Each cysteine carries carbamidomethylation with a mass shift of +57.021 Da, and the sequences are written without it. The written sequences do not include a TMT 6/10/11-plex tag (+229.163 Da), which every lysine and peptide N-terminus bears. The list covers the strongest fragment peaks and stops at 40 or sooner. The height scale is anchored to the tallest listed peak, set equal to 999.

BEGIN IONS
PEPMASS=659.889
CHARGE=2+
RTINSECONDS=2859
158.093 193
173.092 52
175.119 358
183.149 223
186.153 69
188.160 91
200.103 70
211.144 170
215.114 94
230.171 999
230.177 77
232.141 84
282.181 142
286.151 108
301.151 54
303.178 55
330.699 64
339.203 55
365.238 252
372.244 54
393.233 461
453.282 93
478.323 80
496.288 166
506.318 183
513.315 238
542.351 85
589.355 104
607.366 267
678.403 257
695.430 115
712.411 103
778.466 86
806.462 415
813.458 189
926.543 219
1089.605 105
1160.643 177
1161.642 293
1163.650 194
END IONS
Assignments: y(1)-NH3 = 158.093, internal TA = 173.092, y(1) = 175.119, internal PL-CO = 183.149, internal AQ = 200.103, internal PL = 211.144, y(2)-NH3 = 215.114, intact tag = 230.171, y(2) = 232.141, internal PLA = 282.181, y(3)-NH3 = 286.151, internal TAQ = 301.151, y(3) = 303.178, internal QPL = 339.203, a(1) = 365.238, b(1) = 393.233, a(2) = 478.323, y(5)-NH3 = 496.288, b(2) = 506.318, y(5) = 513.315, b(3)-H2O = 589.355, b(3) = 607.366, b(4) = 678.403, y(7) = 712.411, a(5) = 778.466, b(5) = 806.462, y(8) = 813.458, y(9) = 926.543
Leading candidate: YITAQPLAGR [very high]
PTMs: only the fixed ones
Calculated mass: 1317.7608 Da
Explained intensity: 80%

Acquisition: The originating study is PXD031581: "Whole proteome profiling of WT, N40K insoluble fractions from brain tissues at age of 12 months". Sampled organism(s): Mus musculus. The sample: run type: fraction series; material: hippocampus; time: 12 months of age; extract: RIPA-insoluble fraction (8 M urea, 2% SDS); tmt mix: wild type and N40K transgenic; fraction: 15. The protease used was trypsin. The instrument was Q Exactive HF, and the fragmentation method was HCD.